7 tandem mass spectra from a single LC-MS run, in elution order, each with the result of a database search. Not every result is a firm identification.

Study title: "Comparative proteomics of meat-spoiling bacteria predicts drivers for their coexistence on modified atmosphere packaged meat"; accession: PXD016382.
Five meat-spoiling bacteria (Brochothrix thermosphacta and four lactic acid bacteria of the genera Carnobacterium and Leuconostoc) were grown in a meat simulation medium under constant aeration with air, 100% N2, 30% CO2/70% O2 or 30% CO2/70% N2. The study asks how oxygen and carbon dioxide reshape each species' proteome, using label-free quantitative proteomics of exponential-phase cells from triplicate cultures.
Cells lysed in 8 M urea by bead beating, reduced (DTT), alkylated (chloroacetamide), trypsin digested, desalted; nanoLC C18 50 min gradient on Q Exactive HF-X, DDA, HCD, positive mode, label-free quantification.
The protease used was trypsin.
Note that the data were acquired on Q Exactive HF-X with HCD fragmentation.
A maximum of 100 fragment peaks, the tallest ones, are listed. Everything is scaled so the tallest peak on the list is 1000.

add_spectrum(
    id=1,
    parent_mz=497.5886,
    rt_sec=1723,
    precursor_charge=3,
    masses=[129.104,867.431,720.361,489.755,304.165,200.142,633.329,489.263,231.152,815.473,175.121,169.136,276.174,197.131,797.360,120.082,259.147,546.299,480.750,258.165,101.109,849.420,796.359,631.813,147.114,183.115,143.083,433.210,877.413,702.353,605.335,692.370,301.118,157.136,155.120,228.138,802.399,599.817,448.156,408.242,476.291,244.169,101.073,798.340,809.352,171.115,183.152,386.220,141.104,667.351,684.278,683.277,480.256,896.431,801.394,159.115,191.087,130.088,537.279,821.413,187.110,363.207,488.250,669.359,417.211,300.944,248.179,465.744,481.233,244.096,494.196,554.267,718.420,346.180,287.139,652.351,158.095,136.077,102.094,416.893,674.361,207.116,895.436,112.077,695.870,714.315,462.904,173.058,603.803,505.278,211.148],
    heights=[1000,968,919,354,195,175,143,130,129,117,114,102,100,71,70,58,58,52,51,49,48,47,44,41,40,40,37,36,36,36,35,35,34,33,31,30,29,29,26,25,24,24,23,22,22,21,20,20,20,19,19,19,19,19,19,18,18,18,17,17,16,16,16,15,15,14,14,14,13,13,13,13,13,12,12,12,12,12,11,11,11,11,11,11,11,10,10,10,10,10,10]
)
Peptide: NLGDQM[+15.9949]PLENSKK via the M+1 peak 80%
Annotated peaks: 147.114 = y1, 476.291 = y4, 605.335 = y5, 718.420 = y6, 815.473 = y7, 408.242 = y7++, 631.813 = y11++, 228.138 = b2, 129.104 = y1-H2O, 130.088 = y1-NH3, 537.279 = y9-NH3++, 599.817 = y11-CH4SO++, 200.142 = a2, 101.073 = immonium Q, 101.109 = immonium K

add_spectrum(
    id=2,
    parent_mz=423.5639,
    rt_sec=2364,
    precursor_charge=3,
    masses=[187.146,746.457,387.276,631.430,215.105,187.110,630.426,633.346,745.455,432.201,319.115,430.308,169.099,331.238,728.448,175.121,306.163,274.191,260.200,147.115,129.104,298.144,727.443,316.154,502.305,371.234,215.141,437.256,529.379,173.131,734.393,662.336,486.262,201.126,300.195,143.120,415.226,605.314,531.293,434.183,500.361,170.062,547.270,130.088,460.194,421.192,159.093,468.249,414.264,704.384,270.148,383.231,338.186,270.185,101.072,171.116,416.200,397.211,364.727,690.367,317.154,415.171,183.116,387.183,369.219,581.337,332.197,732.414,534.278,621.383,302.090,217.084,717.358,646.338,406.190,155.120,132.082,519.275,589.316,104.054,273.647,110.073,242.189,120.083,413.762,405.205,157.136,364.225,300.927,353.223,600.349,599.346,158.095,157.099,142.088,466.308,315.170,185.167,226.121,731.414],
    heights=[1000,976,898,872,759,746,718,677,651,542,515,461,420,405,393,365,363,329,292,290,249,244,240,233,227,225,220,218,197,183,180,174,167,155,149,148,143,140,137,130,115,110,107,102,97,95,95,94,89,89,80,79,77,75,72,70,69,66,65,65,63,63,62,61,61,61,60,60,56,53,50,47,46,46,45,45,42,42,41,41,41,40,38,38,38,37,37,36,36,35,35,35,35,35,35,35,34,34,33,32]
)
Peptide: QANHIVALDMR via the M+1 peak 90%
Organism: Leuconostoc gasicomitatum
Annotated peaks: 175.121 = y1, 306.163 = y2, 421.192 = y3, 534.278 = y4, 605.314 = y5, 704.384 = y6, 158.095 = y1-NH3, 434.183 = b4-NH3, 547.270 = b5-NH3, 273.647 = b5-H2O++, 646.338 = b6-NH3, 101.072 = a1, 104.054 = immonium M, 110.073 = immonium H

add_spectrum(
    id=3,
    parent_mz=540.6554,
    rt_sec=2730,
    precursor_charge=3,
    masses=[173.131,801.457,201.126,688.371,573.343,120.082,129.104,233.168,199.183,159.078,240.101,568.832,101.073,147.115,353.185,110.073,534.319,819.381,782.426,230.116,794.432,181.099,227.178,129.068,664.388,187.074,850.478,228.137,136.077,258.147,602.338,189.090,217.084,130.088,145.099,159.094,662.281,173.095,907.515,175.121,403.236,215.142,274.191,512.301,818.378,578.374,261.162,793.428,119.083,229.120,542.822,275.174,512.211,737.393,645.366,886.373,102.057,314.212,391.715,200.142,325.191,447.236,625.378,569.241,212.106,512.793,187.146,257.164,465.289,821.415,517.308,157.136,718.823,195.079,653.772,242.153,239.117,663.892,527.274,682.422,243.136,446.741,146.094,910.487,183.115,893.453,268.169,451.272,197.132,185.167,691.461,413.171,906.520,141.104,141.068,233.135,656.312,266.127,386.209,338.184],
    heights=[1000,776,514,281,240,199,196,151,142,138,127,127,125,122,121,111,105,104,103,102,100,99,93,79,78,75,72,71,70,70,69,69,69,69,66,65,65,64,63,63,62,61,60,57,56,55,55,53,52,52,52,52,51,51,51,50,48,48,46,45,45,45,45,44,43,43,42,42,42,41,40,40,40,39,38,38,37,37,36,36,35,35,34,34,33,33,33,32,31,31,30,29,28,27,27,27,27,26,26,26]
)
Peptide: QQLILLQHQLEQK via the M+1 peak 99%
Annotated peaks: 147.115 = y1, 275.174 = y2, 517.308 = y4, 645.366 = y5, 782.426 = y6, 391.715 = y6++, 910.487 = y7, 568.832 = y9++, 625.378 = y10++, 129.104 = y1-H2O, 130.088 = y1-NH3, 257.164 = y2-H2O, 258.147 = y2-NH3, 386.209 = y3-H2O, 893.453 = y7-NH3, 446.741 = y7-H2O++, 447.236 = y7-NH3++, 239.117 = b2-H2O, 240.101 = b2-NH3, 353.185 = b3-NH3, 465.289 = b4-H2O, 578.374 = b5-H2O, 691.461 = b6-H2O, 542.822 = b9-H2O++, 663.892 = b11-H2O++, 101.073 = a1, 534.319 = parent-H2O+++, 102.057 = immonium E, 110.073 = immonium H, 664.388 = b11-H2O++ iso1

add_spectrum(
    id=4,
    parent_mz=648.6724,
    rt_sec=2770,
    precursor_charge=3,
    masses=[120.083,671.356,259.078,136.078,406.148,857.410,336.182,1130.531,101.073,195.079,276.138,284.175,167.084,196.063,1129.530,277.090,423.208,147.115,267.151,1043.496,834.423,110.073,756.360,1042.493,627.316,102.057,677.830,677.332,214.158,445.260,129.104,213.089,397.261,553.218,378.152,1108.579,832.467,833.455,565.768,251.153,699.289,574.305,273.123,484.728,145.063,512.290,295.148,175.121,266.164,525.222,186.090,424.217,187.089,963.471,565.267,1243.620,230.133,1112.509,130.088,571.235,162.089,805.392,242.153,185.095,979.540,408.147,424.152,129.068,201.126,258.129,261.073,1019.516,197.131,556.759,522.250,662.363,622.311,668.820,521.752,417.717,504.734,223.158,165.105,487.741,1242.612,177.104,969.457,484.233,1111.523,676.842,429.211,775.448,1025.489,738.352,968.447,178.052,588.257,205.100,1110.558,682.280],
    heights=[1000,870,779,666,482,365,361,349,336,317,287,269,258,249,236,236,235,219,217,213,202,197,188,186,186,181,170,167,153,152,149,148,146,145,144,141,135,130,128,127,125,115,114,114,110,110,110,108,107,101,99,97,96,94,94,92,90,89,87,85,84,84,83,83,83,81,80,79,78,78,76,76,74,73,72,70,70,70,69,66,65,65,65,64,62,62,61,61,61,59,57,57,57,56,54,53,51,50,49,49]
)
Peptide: KIYEQLGFEYPENGVR via the M+2 peak 99%
Organism: Leuconostoc gasicomitatum
Annotated peaks: 175.121 = y1, 445.260 = y4, 574.305 = y5, 671.356 = y6, 336.182 = y6++, 834.423 = y7, 417.717 = y7++, 963.471 = y8, 662.363 = b5, 775.448 = b6, 832.467 = b7, 979.540 = b8, 1108.579 = b9, 627.316 = b10-H2O++, 101.073 = immonium Q, 102.057 = immonium E, 120.083 = immonium F, 136.078 = immonium Y

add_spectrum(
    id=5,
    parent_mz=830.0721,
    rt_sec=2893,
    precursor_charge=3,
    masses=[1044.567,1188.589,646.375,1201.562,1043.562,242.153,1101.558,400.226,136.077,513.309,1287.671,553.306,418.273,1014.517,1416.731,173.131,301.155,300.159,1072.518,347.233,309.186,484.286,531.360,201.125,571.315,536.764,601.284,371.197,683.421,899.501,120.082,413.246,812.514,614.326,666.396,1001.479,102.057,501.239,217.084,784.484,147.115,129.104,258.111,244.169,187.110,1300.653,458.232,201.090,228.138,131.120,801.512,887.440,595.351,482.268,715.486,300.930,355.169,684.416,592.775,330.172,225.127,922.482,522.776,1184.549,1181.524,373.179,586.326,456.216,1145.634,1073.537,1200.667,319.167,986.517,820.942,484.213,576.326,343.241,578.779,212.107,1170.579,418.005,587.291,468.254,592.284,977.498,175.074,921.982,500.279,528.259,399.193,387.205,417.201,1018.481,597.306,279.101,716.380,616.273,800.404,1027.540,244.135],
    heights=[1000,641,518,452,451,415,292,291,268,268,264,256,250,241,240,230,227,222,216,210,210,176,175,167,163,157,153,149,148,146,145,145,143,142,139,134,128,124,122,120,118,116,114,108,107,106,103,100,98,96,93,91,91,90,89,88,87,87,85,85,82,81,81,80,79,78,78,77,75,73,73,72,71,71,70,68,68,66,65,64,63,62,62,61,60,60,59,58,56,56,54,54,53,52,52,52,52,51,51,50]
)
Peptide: YDSIHGTLNAEVSSDDTGIIVN[-17.0265]GK 65%
Annotated peaks: 147.115 = y1, 301.155 = y3, 400.226 = y4, 513.309 = y5, 683.421 = y7, 899.501 = y9, 1014.517 = y10, 1101.558 = y11, 1188.589 = y12, 1287.671 = y13, 279.101 = b2, 616.273 = b5, 887.440 = b8, 1001.479 = b9, 501.239 = b9++, 1072.518 = b10, 536.764 = b10++, 1201.562 = b11, 601.284 = b11++, 129.104 = y1-H2O, 187.110 = y2-NH3, 666.396 = y7-NH3, 1170.579 = y12-H2O, 1184.549 = b11-NH3, 592.284 = b11-H2O++, 592.775 = b11-NH3++, 300.159 = internal AEV, 102.057 = immonium E, 136.077 = immonium Y

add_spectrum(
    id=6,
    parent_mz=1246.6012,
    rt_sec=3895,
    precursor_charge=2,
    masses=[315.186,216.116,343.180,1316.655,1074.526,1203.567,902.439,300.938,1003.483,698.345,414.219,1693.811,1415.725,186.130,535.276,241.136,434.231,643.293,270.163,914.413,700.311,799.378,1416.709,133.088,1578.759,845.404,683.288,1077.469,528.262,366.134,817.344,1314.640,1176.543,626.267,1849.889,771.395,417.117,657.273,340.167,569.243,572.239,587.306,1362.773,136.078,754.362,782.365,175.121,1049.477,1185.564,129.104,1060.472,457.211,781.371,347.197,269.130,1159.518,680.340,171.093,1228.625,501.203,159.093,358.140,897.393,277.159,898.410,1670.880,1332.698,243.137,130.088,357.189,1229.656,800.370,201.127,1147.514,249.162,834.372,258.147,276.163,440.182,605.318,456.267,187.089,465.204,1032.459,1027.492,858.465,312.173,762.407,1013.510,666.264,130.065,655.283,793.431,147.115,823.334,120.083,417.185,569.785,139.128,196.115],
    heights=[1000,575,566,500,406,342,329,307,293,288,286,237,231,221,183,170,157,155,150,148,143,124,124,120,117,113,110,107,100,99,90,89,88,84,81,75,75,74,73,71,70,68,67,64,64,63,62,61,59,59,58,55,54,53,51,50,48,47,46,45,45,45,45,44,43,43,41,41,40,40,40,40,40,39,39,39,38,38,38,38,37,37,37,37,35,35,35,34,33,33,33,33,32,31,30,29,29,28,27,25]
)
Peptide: [+57.0215]-WVANDGVDYVLEATGFYTSAEK 70%
Annotated peaks: 147.115 = y1, 276.163 = y2, 347.197 = y3, 434.231 = y4, 535.276 = y5, 698.345 = y6, 845.404 = y7, 902.439 = y8, 1003.483 = y9, 1074.526 = y10, 1203.567 = y11, 1316.655 = y12, 1415.725 = y13, 1693.811 = y15, 1849.889 = y17, 343.180 = b2, 414.219 = b3, 528.262 = b4, 643.293 = b5, 700.311 = b6, 799.378 = b7, 914.413 = b8, 1077.469 = b9, 1176.543 = b10, 129.104 = y1-H2O, 130.088 = y1-NH3, 258.147 = y2-H2O, 680.340 = y6-H2O, 1185.564 = y11-H2O, 626.267 = b5-NH3, 683.288 = b6-NH3, 781.371 = b7-H2O, 782.365 = b7-NH3, 897.393 = b8-NH3, 1159.518 = b10-NH3, 216.116 = a1, 315.186 = a2, 1049.477 = a9, 243.137 = internal LE, 358.140 = internal ANDG, 120.083 = immonium F, 136.078 = immonium Y, 159.093 = immonium W

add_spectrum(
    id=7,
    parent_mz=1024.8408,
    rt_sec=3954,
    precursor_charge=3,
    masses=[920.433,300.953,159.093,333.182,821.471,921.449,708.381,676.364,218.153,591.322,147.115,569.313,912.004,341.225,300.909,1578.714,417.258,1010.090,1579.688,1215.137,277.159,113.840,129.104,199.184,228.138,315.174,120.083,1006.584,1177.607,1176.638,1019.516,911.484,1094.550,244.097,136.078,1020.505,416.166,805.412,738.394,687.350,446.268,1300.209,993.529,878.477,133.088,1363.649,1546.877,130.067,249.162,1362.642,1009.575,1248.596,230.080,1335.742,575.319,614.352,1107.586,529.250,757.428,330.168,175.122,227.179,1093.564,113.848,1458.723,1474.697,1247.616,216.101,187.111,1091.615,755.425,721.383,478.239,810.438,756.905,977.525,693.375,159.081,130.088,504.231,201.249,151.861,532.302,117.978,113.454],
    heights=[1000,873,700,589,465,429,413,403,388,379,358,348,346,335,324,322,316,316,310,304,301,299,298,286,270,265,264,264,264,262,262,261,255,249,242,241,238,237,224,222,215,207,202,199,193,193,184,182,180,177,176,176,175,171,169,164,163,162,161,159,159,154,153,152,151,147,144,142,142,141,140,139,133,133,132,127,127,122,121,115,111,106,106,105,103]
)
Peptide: LYTNVFLLNDWLSEDNNVDETEIDAK via the M+2 peak 85%
Annotated peaks: 147.115 = y1, 218.153 = y2, 333.182 = y3, 446.268 = y4, 676.364 = y6, 805.412 = y7, 920.433 = y8, 1578.714 = y14, 277.159 = b2, 591.322 = b5, 738.394 = b6, 129.104 = y1-H2O, 130.088 = y1-NH3, 315.174 = y3-H2O, 330.168 = y6-NH3++, 249.162 = a2, 341.225 = internal LLN, 416.166 = internal NDW, 478.239 = internal YTNV, 529.250 = internal LNDW, 120.083 = immonium F, 136.078 = immonium Y, 159.093 = immonium W